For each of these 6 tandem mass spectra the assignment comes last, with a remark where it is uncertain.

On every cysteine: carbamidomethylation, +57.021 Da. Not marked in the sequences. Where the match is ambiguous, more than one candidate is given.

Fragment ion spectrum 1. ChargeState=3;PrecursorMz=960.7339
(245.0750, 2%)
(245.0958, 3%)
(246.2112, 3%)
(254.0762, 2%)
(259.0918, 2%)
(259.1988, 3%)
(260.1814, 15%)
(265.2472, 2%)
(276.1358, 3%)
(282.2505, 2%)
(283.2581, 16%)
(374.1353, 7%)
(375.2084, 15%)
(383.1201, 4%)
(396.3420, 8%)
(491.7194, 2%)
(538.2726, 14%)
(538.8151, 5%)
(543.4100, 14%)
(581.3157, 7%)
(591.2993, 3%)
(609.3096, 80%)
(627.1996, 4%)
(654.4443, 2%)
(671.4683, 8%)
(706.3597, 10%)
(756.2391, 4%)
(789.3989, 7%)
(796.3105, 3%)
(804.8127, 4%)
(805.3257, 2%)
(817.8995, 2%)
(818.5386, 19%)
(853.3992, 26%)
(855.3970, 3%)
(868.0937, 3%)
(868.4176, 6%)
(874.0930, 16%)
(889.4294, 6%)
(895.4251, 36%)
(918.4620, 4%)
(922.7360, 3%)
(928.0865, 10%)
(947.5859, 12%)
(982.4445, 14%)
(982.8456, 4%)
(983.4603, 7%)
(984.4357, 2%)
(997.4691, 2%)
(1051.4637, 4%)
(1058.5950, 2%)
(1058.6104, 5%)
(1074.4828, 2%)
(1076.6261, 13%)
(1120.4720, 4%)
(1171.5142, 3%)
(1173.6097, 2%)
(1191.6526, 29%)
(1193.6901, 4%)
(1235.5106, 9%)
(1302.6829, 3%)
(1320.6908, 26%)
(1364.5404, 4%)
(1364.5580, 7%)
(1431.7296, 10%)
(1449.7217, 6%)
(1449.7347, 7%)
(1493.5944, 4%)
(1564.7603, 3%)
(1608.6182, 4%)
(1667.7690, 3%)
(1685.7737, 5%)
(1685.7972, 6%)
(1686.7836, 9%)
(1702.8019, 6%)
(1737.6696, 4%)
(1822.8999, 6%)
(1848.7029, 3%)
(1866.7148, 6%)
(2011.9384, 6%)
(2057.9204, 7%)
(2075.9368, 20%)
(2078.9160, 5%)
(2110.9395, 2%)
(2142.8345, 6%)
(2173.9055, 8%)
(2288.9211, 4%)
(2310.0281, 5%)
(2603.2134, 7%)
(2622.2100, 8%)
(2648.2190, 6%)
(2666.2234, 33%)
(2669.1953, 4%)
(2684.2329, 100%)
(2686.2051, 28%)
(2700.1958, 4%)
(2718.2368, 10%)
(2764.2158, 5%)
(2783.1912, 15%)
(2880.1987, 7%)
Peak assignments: internal-DE at 245.0750; internal-PM(ox) at 245.0958; internal-IK(+4) at 246.2112; internal-EE at 259.0918; b2 at 260.1814; y2-H2O at 265.2472; internal-FQ at 276.1358; y2 at 283.2581; internal-PM(ox)E at 374.1353; b3 at 375.2084; y3 at 396.3420; b8^2+ at 491.7194; b4 at 538.2726; y8^2+ at 538.8151; y4 at 543.4100; a5 at 581.3157; b5-H2O at 591.2993; b5 at 609.3096; y5-NH3 at 654.4443; y5 at 671.4683; b6 at 706.3597; b7-CH4SO at 789.3989; y6 at 818.5386; b7 at 853.3992; y7 at 947.5859; b8 at 982.4445; b16-H3PO4^2+ at 982.8456; b9-H3PO4 at 1051.4637; y8-H2O at 1058.6104; y8 at 1076.6261; y9 at 1191.6526; y10-H2O at 1302.6829; y10 at 1320.6908; y11-H2O at 1431.7296; y11 at 1449.7347; y12 at 1564.7603; y17-H3PO4 at 2173.9055; prec at 2880.1987
Possible peptides:
1) R(+6)PDYAPM(ox)ES(ph)S(ph)DEEDEEFQFIK(+4)K(+4) (confidence 0.99)
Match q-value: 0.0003 | Order not fixed by the main ion series: R1-P2

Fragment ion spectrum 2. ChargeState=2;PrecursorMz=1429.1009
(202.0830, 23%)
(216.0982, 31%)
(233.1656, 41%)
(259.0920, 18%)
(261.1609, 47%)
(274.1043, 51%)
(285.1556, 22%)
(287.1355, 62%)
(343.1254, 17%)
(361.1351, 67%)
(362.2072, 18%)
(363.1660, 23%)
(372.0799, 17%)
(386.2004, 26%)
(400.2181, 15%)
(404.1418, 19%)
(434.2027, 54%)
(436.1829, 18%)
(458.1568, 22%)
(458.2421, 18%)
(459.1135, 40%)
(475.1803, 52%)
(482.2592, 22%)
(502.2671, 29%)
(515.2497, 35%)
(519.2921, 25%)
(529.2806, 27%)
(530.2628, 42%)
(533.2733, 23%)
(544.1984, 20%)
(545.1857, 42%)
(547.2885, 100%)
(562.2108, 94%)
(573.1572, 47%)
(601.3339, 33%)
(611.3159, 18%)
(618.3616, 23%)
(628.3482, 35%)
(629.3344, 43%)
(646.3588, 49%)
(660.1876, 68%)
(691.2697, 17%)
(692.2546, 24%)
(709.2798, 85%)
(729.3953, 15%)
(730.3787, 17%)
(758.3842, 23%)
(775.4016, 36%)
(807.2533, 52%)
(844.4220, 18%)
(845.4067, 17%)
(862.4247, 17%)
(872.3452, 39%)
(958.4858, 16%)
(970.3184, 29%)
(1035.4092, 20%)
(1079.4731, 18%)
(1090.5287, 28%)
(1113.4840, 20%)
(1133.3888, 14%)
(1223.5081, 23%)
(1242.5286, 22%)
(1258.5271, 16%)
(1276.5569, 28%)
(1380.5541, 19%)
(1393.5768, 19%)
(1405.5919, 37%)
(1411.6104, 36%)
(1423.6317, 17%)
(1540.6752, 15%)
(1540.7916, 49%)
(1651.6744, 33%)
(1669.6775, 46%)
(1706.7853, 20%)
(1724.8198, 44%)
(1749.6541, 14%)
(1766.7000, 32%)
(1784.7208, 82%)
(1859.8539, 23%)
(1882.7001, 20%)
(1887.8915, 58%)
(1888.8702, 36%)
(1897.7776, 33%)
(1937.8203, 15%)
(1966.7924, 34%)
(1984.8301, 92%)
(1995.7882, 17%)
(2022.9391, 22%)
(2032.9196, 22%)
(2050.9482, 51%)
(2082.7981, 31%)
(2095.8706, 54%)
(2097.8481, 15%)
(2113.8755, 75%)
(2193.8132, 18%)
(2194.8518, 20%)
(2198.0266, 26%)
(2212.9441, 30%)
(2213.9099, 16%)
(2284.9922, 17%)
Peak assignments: internal-SN at 202.0830; internal-TN at 216.0982; a2 at 233.1656; internal-EE at 259.0920; b2 at 261.1609; y3-H3PO4 at 274.1043; internal-NAV at 285.1556; internal-TNA at 287.1355; y4-H3PO4 at 361.1351; b3 at 362.2072; internal-FTN at 363.1660; y3 at 372.0799; internal-SNSD at 404.1418; internal-FTNA at 434.2027; internal-FSNS at 436.1829; b4-H2O at 458.2421; y4 at 459.1135; y5-H3PO4 at 475.1803; a5 at 519.2921; b5-H2O at 529.2806; b5-NH3 at 530.2628; b5 at 547.2885; y6-H3PO4 at 562.2108; y5 at 573.1572; a6 at 618.3616; b6-H2O at 628.3482; b6-NH3 at 629.3344; b6 at 646.3588; y6 at 660.1876; y7-H3PO4 at 709.2798; b7-NH3 at 758.3842; b7 at 775.4016; y7 at 807.2533; b8-H2O at 844.4220; b8-NH3 at 845.4067; b8 at 862.4247; y8-H3PO4 at 872.3452; b9-NH3 at 958.4858; y8 at 970.3184; y9-H3PO4 at 1035.4092; b10 at 1090.5287; y9 at 1133.3888; y11 at 1380.5541; y12-H3PO4 at 1411.6104; y14-H3PO4 at 1669.6775; b15-H2O at 1706.7853; b15 at 1724.8198; y14-H2O at 1749.6541; y15-H3PO4 at 1784.7208; y15 at 1882.7001; b16 at 1887.8915; y16-H3PO4 at 1897.7776; y17-H3PO4 at 1984.8301; y16 at 1995.7882; b17-H2O at 2032.9196; b17 at 2050.9482; y17 at 2082.7981; y18-H3PO4 at 2113.8755; y18-H2O at 2193.8132; y18-NH3 at 2194.8518; b18 at 2198.0266; y19-H3PO4 at 2212.9441
Possible peptides:
1) LFTNAVESLDEEEK(+4)DYYFSNSDS(ph)A (confidence 0.80)
2) LFTNAVESLDEEEK(+4)DYYFSNS(ph)DSA (confidence 0.15)

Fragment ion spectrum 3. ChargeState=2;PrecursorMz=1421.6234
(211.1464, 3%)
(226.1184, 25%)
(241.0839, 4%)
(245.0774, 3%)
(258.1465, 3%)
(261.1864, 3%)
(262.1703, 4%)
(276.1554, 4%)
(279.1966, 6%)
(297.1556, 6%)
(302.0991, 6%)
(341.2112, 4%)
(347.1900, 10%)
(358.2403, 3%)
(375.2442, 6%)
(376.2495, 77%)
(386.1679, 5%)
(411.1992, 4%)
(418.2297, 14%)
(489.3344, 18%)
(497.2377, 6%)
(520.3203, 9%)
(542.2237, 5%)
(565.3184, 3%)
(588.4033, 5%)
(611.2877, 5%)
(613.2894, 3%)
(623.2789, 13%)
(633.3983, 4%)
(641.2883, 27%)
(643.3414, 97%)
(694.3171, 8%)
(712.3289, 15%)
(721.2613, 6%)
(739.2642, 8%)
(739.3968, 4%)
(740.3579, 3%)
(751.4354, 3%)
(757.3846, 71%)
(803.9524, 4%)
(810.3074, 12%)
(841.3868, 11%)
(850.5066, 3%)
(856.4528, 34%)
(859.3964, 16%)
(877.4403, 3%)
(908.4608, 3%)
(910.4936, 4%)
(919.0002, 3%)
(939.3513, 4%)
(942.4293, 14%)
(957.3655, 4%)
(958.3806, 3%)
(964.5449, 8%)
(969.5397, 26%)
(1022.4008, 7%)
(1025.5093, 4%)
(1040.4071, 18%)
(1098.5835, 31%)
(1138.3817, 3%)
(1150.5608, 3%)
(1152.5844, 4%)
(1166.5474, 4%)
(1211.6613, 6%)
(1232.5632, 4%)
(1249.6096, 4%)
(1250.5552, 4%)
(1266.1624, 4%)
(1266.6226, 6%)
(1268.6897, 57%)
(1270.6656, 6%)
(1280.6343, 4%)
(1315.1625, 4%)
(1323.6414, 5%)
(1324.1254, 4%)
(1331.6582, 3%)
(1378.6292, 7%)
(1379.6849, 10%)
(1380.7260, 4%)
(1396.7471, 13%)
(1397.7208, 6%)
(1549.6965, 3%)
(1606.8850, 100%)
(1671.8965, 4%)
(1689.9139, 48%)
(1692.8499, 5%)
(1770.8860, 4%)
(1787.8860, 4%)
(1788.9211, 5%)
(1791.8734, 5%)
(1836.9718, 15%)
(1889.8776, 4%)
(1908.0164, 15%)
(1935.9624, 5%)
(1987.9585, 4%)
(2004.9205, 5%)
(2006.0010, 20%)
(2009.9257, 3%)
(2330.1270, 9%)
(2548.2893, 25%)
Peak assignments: internal-PL at 211.1464; internal-PQ at 226.1184; y2-H2O at 258.1465; y2 at 276.1554; internal-PQA at 297.1556; y3 at 347.1900; b5-H3PO4 at 386.1679; internal-NPQA at 411.1992; y4 at 418.2297; internal-PQAAE at 497.2377; y6 at 643.3414; b8-H3PO4 at 739.2642; y7-NH3 at 740.3579; y7 at 757.3846; y15^2+ at 803.9524; b9-H3PO4 at 810.3074; y8 at 856.4528; y17-H3PO4^2+ at 919.0002; b10-H3PO4 at 957.3655; y9 at 969.5397; y10 at 1098.5835; b11-H3PO4 at 1138.3817; y11 at 1211.6613; y12 at 1268.6897; y13 at 1396.7471; y15 at 1606.8850; y16-H3PO4 at 1689.9139; y16-NH3 at 1770.8860; y16 at 1787.8860; y17-H3PO4 at 1836.9718; y18-H3PO4 at 1908.0164; y18 at 2006.0010
Possible peptides:
1) S(ph)SGTAS(ph)SVAFT(ph)PLQGLEIVNPQAAEK (confidence 0.50)
2) S(ph)SGTASS(ph)VAFT(ph)PLQGLEIVNPQAAEK (confidence 0.15)
3) SSGT(ph)AS(ph)SVAFT(ph)PLQGLEIVNPQAAEK (confidence 0.10)
4) SS(ph)GTAS(ph)SVAFT(ph)PLQGLEIVNPQAAEK (confidence 0.05)
5) something unlisted (confidence 0.20)

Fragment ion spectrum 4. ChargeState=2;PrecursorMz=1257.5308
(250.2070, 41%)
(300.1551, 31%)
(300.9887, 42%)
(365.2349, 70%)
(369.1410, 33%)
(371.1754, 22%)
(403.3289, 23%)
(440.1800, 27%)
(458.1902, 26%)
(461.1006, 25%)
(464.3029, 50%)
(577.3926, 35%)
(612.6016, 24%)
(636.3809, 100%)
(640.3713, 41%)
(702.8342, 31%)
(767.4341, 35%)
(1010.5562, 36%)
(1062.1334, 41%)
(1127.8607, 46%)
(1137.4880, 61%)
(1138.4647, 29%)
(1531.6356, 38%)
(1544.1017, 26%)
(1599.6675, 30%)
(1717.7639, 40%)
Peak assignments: y2 at 250.2070; y3 at 365.2349; b3-H2O at 369.1410; b4-H2O at 440.1800; b4 at 458.1902; y4 at 464.3029; y5 at 577.3926
Possible peptides:
1) EQEAWEEATS(ph)EDSS(ph)VVIVDVK(+4) (confidence 0.25)
2) EQEAWEEATSEDS(ph)S(ph)VVIVDVK(+4) (confidence 0.20)
3) EQEAWEEATS(ph)EDS(ph)SVVIVDVK(+4) (confidence 0.15)
4) EQEAWEEAT(ph)SEDSS(ph)VVIVDVK(+4) (confidence 0.15)
5) something unlisted (confidence 0.25)

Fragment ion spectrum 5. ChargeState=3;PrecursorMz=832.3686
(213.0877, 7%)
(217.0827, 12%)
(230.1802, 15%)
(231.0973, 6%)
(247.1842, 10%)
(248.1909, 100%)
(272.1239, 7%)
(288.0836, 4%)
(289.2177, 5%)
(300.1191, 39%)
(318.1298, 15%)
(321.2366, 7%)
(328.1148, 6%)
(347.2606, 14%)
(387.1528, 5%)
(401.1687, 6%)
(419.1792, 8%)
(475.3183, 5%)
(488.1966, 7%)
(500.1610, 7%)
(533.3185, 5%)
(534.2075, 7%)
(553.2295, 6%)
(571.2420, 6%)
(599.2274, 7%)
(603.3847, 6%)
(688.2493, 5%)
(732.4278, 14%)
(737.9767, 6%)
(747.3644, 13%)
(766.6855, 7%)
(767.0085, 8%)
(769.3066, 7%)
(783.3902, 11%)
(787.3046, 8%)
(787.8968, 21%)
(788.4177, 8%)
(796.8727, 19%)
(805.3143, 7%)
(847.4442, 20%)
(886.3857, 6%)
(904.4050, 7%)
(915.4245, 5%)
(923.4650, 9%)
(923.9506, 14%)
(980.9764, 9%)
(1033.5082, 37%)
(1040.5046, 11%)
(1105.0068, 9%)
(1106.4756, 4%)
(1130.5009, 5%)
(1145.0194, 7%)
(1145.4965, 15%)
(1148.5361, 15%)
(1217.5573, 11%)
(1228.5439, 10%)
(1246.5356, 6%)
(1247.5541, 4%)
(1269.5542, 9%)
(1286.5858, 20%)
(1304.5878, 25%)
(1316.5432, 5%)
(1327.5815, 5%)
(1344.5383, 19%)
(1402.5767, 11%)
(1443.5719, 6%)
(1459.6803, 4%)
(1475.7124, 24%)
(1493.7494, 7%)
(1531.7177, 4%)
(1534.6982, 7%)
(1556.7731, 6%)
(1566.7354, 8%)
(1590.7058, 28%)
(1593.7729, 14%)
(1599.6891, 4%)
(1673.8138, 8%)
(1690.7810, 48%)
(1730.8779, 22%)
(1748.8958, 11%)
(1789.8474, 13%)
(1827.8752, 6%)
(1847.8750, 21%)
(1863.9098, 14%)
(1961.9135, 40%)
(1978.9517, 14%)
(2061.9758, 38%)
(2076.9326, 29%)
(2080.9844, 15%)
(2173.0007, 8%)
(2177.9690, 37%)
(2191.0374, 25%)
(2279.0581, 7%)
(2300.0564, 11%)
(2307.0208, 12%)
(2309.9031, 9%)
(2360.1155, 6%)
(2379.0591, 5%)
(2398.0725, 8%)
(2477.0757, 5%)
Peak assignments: internal-ET-H2O at 213.0877; internal-SE at 217.0827; y2-H2O at 230.1802; internal-ET at 231.0973; y2 at 248.1909; internal-DGV at 272.1239; internal-DDG at 288.0836; internal-VGK(+4) at 289.2177; b3-H2O at 300.1191; b3 at 318.1298; y3 at 347.2606; internal-DDGV at 387.1528; b4-H2O at 401.1687; b4 at 419.1792; y4 at 475.3183; b5 at 534.2075; y5 at 603.3847; b7-H2O at 688.2493; y6 at 732.4278; y14-H3PO4^2+ at 747.3644; b8-H2O at 787.3046; b8 at 805.3143; y7 at 847.4442; b9-H2O at 886.3857; b9 at 904.4050; y17-NH3^2+ at 915.4245; y17^2+ at 923.9506; y9 at 1033.5082; y20-H3PO4^2+ at 1040.5046; y21-H3PO4^2+ at 1105.0068; y21-H2O^2+ at 1145.0194; y21-NH3^2+ at 1145.4965; y10 at 1148.5361; y11-H3PO4 at 1217.5573; y12-H3PO4 at 1304.5878; y12 at 1402.5767; y14-H3PO4 at 1493.7494; y13 at 1534.6982; y15 at 1690.7810; y17-H3PO4 at 1748.8958; y16 at 1789.8474; y18-H3PO4 at 1863.9098; y18 at 1961.9135; y19-H3PO4 at 1978.9517; y19 at 2076.9326; y20 at 2177.9690; y21 at 2307.0208
Possible peptides:
1) TSETDDGVVGK(+4)SS(ph)DGEDEQQVPK(+4) (confidence 0.65)
2) TSETDDGVVGK(+4)S(ph)SDGEDEQQVPK(+4) (confidence 0.35)

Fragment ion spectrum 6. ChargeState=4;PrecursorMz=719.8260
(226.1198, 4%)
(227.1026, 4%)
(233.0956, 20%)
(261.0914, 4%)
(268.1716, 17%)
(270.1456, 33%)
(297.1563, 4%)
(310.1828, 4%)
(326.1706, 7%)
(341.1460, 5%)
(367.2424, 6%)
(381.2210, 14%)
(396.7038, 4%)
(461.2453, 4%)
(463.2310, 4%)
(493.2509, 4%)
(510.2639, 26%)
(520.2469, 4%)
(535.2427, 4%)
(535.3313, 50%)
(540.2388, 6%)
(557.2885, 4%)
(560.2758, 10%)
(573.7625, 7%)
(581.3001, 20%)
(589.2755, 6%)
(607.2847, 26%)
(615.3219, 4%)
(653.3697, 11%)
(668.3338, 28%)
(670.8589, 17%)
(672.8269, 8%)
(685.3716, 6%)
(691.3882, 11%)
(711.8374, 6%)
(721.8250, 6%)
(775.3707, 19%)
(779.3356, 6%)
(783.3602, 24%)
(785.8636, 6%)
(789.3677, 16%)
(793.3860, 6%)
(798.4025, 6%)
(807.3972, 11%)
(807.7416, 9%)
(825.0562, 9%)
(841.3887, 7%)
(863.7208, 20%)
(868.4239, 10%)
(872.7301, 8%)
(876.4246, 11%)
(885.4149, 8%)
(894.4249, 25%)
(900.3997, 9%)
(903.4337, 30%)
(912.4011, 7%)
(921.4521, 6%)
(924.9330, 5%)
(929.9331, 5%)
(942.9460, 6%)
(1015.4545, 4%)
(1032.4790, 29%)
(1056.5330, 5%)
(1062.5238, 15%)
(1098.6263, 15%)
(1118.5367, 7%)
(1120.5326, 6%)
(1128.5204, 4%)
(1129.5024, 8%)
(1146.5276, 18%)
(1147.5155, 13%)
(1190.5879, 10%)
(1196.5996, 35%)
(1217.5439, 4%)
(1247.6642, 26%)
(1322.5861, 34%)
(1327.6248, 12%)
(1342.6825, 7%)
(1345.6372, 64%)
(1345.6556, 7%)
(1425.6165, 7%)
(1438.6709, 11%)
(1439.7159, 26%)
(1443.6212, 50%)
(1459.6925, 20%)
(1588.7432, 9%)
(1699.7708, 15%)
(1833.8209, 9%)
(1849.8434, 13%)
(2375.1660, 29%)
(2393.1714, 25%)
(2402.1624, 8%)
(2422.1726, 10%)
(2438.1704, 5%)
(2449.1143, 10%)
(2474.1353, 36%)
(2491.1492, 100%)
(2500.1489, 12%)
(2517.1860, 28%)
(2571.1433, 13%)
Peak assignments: y2 at 268.1716; b3-H2O at 270.1456; internal-PAQ at 297.1563; internal-PLD at 326.1706; internal-ENP at 341.1460; y3 at 367.2424; y8^2+ at 461.2453; internal-PLDH at 463.2310; y5 at 535.3313; y10-H3PO4^2+ at 560.2758; internal-PLDHGS at 607.2847; y7-H3PO4 at 691.3882; y13^2+ at 779.3356; y7 at 789.3677; b8 at 807.3972; y23^3+ at 863.7208; b9-H2O at 876.4246; b9 at 894.4249; y17-H3PO4^2+ at 942.9460; b11 at 1062.5238; b12 at 1190.5879; y10 at 1217.5439; y12-H3PO4 at 1345.6372; y12-H2O at 1425.6165; y12 at 1443.6212; y13-H3PO4 at 1459.6925; y14-H3PO4 at 1588.7432; y23-H3PO4 at 2491.1492; y23-H2O at 2571.1433
Possible peptides:
1) SSLPLDHGSPAQENPES(ph)EK(+4)SS(ph)PAVSR(+6) (confidence 0.75)
2) SSLPLDHGSPAQENPES(ph)EK(+4)S(ph)SPAVSR(+6) (confidence 0.25)

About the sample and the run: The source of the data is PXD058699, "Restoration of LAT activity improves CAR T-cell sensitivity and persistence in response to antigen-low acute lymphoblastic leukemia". Derived from Homo sapiens. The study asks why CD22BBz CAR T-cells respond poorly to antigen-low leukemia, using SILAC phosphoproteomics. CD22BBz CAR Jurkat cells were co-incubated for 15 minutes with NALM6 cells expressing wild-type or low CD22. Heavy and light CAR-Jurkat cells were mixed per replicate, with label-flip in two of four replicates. Proteolysis was carried out with trypsin. Mass spectrometer: Q Exactive HF-X. Charge deconvolution was applied to those fragments whose charge was readable.